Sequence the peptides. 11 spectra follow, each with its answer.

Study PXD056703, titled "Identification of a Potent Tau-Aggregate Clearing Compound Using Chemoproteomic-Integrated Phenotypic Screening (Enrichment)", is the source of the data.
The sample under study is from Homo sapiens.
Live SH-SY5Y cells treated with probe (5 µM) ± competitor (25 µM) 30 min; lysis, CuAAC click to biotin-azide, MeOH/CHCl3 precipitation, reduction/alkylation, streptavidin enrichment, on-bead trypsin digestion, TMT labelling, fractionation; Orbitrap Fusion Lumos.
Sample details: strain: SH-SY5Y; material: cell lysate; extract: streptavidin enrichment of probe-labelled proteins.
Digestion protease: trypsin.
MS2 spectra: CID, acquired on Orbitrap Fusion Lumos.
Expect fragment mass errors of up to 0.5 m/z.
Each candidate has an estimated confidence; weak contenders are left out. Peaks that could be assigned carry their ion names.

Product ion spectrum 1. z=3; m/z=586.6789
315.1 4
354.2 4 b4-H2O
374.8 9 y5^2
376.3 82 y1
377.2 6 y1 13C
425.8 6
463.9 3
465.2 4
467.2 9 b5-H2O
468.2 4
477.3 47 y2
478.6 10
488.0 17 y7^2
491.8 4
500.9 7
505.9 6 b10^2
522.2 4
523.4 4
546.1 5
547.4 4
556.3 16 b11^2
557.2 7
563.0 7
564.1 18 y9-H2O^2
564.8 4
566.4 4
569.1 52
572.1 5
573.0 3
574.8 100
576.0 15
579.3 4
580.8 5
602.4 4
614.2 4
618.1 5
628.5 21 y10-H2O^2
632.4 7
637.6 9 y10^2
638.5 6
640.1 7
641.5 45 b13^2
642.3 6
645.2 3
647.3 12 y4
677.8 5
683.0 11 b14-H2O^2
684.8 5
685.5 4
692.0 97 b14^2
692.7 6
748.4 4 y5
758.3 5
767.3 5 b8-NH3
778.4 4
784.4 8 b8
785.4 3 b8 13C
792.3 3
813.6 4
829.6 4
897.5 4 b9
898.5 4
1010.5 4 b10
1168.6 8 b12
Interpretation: EAGNLEGILLTGLTK[TMT6plex] [very strong, 99%]
Molecular formula: C75[13C]4H137N18[15N]O25
Intensity explained: 56%
Bonds covered: 8 of 14
Protein: GATOR2 complex protein MIOS (MIOS, Q9NXC5)
Residues: 642-656
Order not fixed by the main ion series: E1-L5, E6-I8

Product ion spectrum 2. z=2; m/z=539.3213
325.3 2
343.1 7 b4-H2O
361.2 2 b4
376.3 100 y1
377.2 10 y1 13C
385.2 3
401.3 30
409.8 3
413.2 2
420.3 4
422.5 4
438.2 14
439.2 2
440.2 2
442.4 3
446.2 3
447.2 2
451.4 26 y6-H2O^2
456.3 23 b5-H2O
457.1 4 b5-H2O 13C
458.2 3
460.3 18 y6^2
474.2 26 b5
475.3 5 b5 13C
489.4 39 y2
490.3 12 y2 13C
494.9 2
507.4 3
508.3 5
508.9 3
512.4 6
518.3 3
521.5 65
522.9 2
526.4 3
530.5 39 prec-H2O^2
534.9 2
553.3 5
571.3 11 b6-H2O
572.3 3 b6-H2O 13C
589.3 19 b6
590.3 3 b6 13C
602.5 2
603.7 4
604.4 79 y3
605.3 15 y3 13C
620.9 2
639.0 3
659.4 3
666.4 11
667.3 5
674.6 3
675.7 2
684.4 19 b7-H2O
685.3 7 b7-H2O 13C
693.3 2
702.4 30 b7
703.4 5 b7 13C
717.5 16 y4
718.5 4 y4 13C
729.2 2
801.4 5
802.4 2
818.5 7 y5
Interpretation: ASTTLDIK[TMT6plex] [very strong, 99%]
Molecular formula: C44[13C]4H85N10[15N]O16
Intensity explained: 70%
Bonds covered: 6 of 7
Protein: Microtubule-associated protein 1B (MAP1B, P46821)
Residues: 1233-1240
Order not fixed by the main ion series: A1-S2

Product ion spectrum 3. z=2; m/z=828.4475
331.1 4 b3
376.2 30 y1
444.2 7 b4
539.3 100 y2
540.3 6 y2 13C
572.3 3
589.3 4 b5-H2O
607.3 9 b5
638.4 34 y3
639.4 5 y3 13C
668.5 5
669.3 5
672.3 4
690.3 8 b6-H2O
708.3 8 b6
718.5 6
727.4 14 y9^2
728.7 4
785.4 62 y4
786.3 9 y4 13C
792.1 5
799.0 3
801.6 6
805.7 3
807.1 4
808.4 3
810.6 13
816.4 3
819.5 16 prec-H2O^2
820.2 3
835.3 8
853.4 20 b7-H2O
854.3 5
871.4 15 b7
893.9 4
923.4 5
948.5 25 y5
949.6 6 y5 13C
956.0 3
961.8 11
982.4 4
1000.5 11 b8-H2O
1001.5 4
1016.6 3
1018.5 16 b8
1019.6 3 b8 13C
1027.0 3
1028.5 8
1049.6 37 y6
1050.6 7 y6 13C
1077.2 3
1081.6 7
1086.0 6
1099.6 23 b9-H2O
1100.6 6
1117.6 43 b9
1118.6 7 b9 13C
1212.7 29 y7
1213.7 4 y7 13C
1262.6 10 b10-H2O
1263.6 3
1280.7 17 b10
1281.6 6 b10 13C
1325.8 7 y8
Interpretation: TTQIYTYFVYK[TMT6plex] [very strong, 99%]
Molecular formula: C78[13C]4H119N14[15N]O21
Intensity explained: 80%
Bonds covered: 9 of 10
Protein: Translocation protein SEC63 homolog (SEC63, Q9UGP8)
Residues: 227-237
Order not fixed by the main ion series: none

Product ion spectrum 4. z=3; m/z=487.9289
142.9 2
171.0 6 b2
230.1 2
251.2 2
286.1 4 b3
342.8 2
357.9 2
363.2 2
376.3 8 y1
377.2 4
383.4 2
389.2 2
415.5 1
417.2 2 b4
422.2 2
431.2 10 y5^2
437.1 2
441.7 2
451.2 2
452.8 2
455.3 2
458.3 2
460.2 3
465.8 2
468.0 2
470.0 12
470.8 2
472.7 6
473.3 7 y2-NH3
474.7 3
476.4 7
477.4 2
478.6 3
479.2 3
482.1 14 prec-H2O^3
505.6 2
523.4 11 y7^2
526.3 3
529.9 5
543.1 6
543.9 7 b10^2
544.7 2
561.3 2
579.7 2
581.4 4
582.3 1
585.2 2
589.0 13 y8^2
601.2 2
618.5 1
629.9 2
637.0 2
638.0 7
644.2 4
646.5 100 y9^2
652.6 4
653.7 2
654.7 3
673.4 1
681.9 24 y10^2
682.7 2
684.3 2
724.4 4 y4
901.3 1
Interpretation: VADMALHYANK[TMT6plex] [very strong, 99%]
Molecular formula: C62[13C]4H105N16[15N]O18S
Intensity explained: 60%
Bonds covered: 7 of 10
Protein: T-complex protein 1 subunit theta (CCT8, P50990)
Residues: 297-307
Order not fixed by the main ion series: A5-L6, Y8-N10

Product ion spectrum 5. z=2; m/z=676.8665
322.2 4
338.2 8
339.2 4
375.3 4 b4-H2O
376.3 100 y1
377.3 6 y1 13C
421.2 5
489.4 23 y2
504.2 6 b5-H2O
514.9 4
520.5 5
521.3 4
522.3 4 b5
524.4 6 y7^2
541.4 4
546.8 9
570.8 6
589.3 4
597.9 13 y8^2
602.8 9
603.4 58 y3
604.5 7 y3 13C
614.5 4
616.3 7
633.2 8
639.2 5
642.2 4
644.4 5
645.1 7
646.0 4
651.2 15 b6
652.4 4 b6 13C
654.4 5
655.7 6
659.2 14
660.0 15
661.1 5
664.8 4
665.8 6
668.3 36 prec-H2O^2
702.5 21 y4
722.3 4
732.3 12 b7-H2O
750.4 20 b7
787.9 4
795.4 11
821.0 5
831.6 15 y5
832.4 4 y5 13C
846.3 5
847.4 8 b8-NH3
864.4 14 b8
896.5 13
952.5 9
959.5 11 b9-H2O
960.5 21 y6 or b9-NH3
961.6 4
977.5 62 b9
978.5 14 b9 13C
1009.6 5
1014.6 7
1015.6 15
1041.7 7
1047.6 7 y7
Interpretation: SAFSEEVNIK[TMT6plex] [very strong, 99%]
Molecular formula: C57[13C]4H98N13[15N]O20
Intensity explained: 66%
Bonds covered: 7 of 9
Protein: Flotillin-2 (FLOT2, Q14254)
Residues: 224-233
Order not fixed by the main ion series: S1-A2, S4-E5

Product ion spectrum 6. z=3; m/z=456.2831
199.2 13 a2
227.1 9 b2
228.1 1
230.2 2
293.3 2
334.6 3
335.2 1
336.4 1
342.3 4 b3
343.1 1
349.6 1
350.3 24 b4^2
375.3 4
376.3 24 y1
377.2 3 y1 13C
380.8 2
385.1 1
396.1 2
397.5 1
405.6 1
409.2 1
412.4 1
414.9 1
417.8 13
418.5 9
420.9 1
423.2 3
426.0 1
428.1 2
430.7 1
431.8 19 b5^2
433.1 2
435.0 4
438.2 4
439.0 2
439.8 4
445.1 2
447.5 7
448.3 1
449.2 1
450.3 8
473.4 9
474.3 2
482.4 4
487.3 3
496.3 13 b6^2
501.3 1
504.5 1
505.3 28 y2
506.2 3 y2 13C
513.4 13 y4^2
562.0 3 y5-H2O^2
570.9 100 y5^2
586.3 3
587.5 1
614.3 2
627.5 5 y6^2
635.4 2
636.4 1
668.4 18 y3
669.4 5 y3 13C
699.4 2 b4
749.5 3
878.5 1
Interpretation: IIDK[TMT6plex]YEK[TMT6plex] [very strong, 99%]
Molecular formula: C58[13C]8H109N11[15N]2O17
Intensity explained: 69%
Bonds covered: 6 of 6
Protein: Nucleolar complex protein 3 homolog (NOC3L, Q8WTT2)
Residues: 130-136
Order not fixed by the main ion series: none

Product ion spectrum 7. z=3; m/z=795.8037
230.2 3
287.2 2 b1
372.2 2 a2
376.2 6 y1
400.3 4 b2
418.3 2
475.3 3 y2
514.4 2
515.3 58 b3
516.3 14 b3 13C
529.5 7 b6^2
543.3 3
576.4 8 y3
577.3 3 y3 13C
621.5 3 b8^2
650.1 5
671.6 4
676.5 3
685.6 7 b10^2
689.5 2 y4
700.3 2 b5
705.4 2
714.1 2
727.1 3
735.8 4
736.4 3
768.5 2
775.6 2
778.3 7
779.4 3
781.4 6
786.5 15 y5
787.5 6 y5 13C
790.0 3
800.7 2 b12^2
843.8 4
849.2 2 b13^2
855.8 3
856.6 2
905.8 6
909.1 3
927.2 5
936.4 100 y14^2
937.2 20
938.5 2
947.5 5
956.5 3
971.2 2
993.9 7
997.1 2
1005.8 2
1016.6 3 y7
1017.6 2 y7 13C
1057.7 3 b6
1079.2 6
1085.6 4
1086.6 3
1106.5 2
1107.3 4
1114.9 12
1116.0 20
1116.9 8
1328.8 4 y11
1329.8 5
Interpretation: [TMT6plex]-GLN[Deamidated]GQK[TMT6plex]PSGATEPITVK[TMT6plex] [strong, 95%]
Molecular formula: C97[13C]12H184N23[15N]3O32
Intensity explained: 58%
Bonds covered: 12 of 16
Protein: ELAV-like protein 4 (ELAVL4, P26378)
Residues: 197-213
Order not fixed by the main ion series: G4-Q5, P7-S8, G9-A10, T11-E12

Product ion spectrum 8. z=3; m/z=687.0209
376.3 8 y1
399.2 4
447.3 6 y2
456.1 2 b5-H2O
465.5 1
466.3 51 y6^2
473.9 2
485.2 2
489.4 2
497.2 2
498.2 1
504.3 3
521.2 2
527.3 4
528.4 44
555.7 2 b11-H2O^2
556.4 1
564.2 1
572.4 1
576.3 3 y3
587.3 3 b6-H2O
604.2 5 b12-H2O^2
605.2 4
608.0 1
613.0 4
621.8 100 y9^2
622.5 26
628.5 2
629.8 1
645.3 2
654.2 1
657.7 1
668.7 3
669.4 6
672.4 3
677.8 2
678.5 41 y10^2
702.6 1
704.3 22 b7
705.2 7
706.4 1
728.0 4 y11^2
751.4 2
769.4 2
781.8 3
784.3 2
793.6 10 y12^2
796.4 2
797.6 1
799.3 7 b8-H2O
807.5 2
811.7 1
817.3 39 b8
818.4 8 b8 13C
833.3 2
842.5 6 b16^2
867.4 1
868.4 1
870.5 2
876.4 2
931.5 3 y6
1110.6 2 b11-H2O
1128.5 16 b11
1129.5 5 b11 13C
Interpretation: DGDSVMVLPTIPEEEAK[TMT6plex] [very strong, 99%]
Molecular formula: C86[13C]4H148N19[15N]O32S
Intensity explained: 68%
Bonds covered: 8 of 16
Protein: Peroxiredoxin-6 (PRDX6, P30041)
Residues: 183-199
Order not fixed by the main ion series: D1-V5, P9-I11, P12-E14

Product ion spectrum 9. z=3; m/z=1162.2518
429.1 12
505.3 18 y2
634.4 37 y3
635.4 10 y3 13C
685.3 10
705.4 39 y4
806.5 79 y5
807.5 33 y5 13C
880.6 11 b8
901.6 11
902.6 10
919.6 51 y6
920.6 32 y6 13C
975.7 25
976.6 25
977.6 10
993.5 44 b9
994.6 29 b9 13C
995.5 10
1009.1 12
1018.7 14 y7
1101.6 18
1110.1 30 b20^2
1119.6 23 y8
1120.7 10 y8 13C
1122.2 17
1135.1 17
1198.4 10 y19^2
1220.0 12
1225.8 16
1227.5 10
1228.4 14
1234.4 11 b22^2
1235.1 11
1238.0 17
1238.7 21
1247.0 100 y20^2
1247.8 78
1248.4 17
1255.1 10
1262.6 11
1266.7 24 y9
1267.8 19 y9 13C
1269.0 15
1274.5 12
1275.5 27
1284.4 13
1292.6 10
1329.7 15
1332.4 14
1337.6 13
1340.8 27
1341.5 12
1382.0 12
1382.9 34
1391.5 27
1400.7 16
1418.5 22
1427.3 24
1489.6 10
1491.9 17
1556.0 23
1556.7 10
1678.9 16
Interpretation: ISHLNDLSIPVDEEDPSEDIFTVLTAEEK[TMT6plex] [strong, 90%]
Molecular formula: C150[13C]4H243N34[15N]O56
Intensity explained: 45%
Bonds covered: 11 of 28
Protein: Pseudouridylate synthase 7 homolog (PUS7, Q96PZ0)
Residues: 148-176
Order not fixed by the main ion series: I1-S8, V11-I20, E28-K29

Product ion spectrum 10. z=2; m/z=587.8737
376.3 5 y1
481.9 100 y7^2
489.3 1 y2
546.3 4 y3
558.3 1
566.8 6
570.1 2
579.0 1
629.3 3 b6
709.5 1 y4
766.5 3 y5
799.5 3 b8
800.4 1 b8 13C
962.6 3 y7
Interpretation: LVPVGYGIK[TMT6plex] [very strong, 99%]
Molecular formula: C54[13C]4H96N11[15N]O13
Intensity explained: 93%
Bonds covered: 6 of 8
Protein: Elongation factor 1-beta (EEF1B2, P24534)
Residues: 177-185
Order not fixed by the main ion series: L1-V2, P3-V4

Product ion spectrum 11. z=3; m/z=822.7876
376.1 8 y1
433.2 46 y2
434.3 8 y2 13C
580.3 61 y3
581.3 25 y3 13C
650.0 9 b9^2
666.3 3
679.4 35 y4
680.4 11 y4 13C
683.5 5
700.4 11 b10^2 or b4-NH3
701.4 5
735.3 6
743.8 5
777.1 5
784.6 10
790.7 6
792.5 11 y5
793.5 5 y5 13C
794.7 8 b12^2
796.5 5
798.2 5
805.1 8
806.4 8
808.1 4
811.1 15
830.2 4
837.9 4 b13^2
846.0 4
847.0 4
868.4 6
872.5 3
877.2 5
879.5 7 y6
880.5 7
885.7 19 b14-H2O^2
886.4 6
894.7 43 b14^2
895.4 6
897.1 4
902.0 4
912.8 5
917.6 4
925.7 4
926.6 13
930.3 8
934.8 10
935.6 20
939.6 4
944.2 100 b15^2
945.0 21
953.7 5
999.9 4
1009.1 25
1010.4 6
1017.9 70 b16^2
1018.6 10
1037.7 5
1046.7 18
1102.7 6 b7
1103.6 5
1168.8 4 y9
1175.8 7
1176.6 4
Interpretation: TEEK[TMT6plex]QQEPVTSTSLVFGK[TMT6plex] [very strong, 99%]
Molecular formula: C103[13C]8H182N24[15N]2O36
Intensity explained: 60%
Bonds covered: 8 of 17
Protein: Nuclear pore complex protein Nup153 (NUP153, P49790)
Residues: 1103-1120
Order not fixed by the main ion series: T1-E7, P8-V9, T10-T12